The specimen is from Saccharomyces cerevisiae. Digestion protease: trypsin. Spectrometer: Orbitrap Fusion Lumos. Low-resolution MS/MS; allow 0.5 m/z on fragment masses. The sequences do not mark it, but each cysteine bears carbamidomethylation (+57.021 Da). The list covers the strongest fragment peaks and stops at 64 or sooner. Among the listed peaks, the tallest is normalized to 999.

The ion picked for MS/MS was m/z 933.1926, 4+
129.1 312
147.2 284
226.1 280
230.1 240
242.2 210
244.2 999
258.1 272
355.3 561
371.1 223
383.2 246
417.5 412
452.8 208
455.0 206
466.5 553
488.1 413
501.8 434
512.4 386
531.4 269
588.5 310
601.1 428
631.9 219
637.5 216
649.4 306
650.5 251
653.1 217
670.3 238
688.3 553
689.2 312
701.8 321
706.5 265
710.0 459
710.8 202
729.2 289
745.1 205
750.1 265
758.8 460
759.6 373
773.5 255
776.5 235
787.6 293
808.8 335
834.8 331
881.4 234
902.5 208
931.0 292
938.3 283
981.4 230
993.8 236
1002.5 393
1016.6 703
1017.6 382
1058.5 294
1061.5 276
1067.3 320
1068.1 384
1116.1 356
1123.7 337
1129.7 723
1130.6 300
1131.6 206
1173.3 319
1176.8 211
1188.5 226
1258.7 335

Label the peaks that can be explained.
a1 or y1-H2O	129.1
y1	147.2
a2	242.2
y2	244.2
a3	355.3
b3	383.2
b7-H3PO4++	417.5
b7++	466.5
y4	488.1
b4	512.4
b9-H3PO4++	531.4
b10-H3PO4++	588.5
y5	601.1
b10++	637.5
b5	649.4
b11-H3PO4++	653.1
y6-H2O	670.3
y6	688.3
y6 isotope	689.2
b11++ or b17+++	701.8
b12-H3PO4++	710.0
b12++	758.8
y7	787.6
b13++	808.8
y17++	993.8
y9	1016.6
y9 isotope	1017.6
y18++	1058.5
b9-H3PO4	1061.5
b18-H3PO4++	1067.3
b18++	1116.1
b19-H3PO4++	1123.7
y10	1129.7
y10 isotope	1130.6
y11	1258.7

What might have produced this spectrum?
RIIEHS[+79.9663]DVENENVKDNEELQEIDNVSLDEPK [99%]

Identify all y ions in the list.
y1, y2, y4, y5, y6, y7, y9, y10, y11, y17 and y18.

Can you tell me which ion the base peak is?
m/z 244.2 = y2; the last 2 residues (PK), charge 1+.

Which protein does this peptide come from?
Ubiquitin carboxyl-terminal hydrolase 1 (UBP1, P25037), residues 613 to 643.

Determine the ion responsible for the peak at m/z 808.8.
The ion b13++ gives the peak at m/z 808.8; it corresponds to the first 13 residues (RIIEHSDVENENV), charge 2+.